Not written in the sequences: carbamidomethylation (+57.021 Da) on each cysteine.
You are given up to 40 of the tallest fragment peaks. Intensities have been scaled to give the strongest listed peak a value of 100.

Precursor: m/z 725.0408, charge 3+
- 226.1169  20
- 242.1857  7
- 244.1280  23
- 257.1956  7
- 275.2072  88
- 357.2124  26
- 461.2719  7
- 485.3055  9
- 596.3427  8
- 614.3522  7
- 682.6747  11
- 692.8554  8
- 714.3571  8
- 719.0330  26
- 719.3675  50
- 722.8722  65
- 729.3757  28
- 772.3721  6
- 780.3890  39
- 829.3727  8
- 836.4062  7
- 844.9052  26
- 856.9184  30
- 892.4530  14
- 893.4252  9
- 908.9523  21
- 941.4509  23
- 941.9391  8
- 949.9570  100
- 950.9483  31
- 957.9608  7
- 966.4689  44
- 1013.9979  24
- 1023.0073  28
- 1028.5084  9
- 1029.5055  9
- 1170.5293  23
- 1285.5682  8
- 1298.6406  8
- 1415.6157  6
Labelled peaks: 275.2072 [y2+], 461.2719 [y4+], 722.8722 [y13++], 780.3890 [y14++], 844.9052 [y15++], 908.9523 [y16++], 966.4689 [y17++], 1023.0073 [y18++], 242.1857 [b2+], 357.2124 [b3+], 485.3055 [b4+], 614.3522 [b5+], 729.3757 [b6+], 692.8554 [b12++], 856.9184 [b15++], 949.9570 [b17++], 1013.9979 [b18++], 257.1956 [y2-H2O+], 714.3571 [y13-NH3++], 957.9608 [y17-NH3++], 596.3427 [b5-H2O+], 941.4509 [b17-NH3++], 719.0330 [prec-H2O+++], 719.3675 [prec-NH3+++], 244.1280 [int(DK)]
Candidate: KLDKEN[+0.9840]AIDRAEQAEADKK
Chance of being right: 50%
Competing matches: KLDKEN[+0.9840]ALDRAEQAEADKK (prob. 50%)
These differ only by I and L, which have the same mass.
Observed mass: 2172.101 Da

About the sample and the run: The sample analysed here came from Homo sapiens. Conditions of this sample: material: saphenous vein tissue; clinical group: normal saphenous vein; extract: 4 M guanidine hydrochloride extract. For these spectra the fragmentation method was HCD.